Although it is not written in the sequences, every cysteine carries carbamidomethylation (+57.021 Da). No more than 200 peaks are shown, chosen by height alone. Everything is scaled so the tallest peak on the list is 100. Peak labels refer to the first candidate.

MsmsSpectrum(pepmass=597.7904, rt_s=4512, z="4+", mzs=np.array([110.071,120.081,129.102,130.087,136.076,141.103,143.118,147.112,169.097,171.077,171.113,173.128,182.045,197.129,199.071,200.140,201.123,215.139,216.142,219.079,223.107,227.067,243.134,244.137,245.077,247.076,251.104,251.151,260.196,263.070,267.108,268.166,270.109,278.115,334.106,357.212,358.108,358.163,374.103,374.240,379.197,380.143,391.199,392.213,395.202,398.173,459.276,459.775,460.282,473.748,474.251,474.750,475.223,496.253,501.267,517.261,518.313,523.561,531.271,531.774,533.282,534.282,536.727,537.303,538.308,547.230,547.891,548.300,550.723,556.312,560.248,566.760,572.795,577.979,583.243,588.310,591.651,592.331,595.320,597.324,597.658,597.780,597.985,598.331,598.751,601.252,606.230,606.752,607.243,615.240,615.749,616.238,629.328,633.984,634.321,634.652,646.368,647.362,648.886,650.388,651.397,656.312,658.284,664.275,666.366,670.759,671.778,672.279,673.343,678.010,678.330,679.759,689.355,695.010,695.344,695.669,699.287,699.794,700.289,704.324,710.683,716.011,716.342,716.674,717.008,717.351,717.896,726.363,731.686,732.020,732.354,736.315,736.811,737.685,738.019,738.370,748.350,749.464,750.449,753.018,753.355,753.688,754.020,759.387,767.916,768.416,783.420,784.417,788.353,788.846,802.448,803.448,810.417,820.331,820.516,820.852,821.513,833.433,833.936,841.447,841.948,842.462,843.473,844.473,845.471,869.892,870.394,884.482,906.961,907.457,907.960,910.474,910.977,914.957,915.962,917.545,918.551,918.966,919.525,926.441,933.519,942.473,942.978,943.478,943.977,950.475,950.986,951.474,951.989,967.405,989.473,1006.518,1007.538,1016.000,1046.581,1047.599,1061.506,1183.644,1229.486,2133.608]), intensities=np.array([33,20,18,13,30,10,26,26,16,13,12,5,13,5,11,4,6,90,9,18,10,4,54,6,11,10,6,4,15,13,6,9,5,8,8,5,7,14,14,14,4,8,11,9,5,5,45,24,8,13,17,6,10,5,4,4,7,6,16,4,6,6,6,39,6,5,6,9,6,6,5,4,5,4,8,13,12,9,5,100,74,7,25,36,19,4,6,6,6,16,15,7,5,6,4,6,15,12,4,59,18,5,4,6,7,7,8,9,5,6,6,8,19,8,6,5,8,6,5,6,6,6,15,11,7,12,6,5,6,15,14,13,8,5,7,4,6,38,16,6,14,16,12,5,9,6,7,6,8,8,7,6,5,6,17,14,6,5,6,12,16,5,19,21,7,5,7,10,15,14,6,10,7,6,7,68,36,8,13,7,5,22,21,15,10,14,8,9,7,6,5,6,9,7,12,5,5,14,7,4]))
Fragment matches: a2 at 215.139, y8 at 917.545, y5 at 650.388, b2 at 243.134, y8(2+) at 459.276, y4 at 537.303, y6 at 749.464, y8 iso1 at 918.551, Imm-H at 110.071, Imm-Y at 136.076, y1 at 147.112, internal AV-28 at 143.118, y8(2+) iso1 at 459.775, y16(2+) at 942.473, y16(2+) iso1 at 942.978, internal M(+15.99)A at 219.079, y5 iso1 at 651.397, y1-18 at 129.102, y14(2+) iso1 at 841.948, internal PA at 169.097, y2 at 260.196, y16(2+) iso2 at 943.478, y15(2+) at 906.961, y15(2+) iso1 at 907.457, y3 at 374.240, y10 at 1183.644, b3 at 358.163, y1-17 at 130.087, b12(2+) at 736.315, internal DM(+15.99) at 263.070, internal AV at 171.113, y9 at 1046.581, y14(2+) at 841.447, internal ED at 245.077, internal LYN at 391.199, y16(2+) iso3 at 943.977, internal PA-28 at 141.103, y16-64(2+) at 910.474, b11(2+) iso1 at 672.279, a2 iso1 at 216.142, internal PAV at 268.166, y13(2+) at 767.916, y10(2+) at 592.331, b12(2+) iso1 at 736.811, internal DM(+15.99)A at 334.106, b11(2+) at 671.778, internal YN at 278.115, b15(2+) iso1 at 870.394, b16(2+) at 926.441, y17(2+) at 1016.000, y16-64(2+) iso1 at 910.977, y15(2+) iso2 at 907.960, y13(2+) iso1 at 768.416, y4 iso1 at 538.308, internal HE at 267.108, b13(3+) at 523.561, y18(3+) at 716.011, b2 iso1 at 244.137, y3-17 at 357.212, b14(3+) at 547.230, b15(2+) at 869.892, internal HL at 251.151, internal ED-18 at 227.067
Sequence: IEDM(+15.99)AMM(+15.99)THLHEPAVLYNLK, tentative; else IEDMAM(+15.99)M(+15.99)THLHEPAVLYNLK, doubtful; else IEDM(+15.99)AM(+15.99)MTHLHEPAVLYNLK, doubtful

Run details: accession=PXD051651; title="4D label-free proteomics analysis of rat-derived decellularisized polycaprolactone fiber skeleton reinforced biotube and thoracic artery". Sampled organism(s): Rattus norvegicus. Experimental condition: material: decellularized polycaprolactone fiber reinforced biotube. Proteins were digested with trypsin. Instrument and fragmentation method: Orbitrap Fusion, HCD.